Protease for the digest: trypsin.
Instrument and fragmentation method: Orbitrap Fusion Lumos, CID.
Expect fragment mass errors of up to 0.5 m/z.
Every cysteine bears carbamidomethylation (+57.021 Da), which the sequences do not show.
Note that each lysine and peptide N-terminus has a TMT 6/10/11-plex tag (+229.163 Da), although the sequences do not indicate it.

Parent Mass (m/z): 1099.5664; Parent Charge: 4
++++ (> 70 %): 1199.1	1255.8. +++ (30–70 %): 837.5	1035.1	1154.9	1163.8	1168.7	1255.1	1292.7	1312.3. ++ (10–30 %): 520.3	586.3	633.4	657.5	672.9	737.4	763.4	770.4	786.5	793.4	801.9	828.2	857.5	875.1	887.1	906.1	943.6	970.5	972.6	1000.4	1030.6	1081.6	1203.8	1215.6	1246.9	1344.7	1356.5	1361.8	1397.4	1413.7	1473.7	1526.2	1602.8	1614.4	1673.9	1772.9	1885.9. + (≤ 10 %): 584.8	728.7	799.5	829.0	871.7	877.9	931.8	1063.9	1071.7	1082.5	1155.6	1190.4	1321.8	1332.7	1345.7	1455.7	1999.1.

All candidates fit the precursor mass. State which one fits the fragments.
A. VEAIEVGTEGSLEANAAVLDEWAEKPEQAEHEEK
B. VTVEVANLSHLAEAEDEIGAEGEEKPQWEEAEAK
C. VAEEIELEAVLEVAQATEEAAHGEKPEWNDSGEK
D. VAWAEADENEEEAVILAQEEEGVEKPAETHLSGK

VAWAEADENEEEAVILAQEEEGVEKPAETHLSGK, choice D.

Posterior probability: 99%
Interpreted peaks: 520.3 y3; 584.8 y9++; 586.3 b3; 633.4 y4; 657.5 b4; 672.9 b10++; 737.4 b11++; 770.4 y5; 786.5 b5; 801.9 b12++; 828.2 y11++; 837.5 y19+++ or b13++; 857.5 b6; 871.7 y6; 887.1 b14++; 906.1 y13++; 931.8 y22+++; 943.6 b15++; 970.5 y14++; 972.6 b7; 1035.1 y15++; 1071.7 y8; 1154.9 y17-H2O++ or b19-H2O++; 1163.8 y17++; 1168.7 y9; 1190.4 y18-H2O++; 1199.1 y18++; 1215.6 b9; 1246.9 y19-H2O++ or y30+++; 1255.1 b30+++; 1255.8 y19++; 1292.7 b31+++ or b21++; 1312.3 y20++; 1332.7 y32+++; 1344.7 b10; 1345.7 b10 M+1; 1356.5 y33+++; 1361.8 y21++; 1397.4 y22++; 1455.7 b11-H2O; 1473.7 b11; 1526.2 y24++; 1602.8 b12; 1614.4 b25++; 1673.9 b13; 1772.9 b14; 1885.9 b15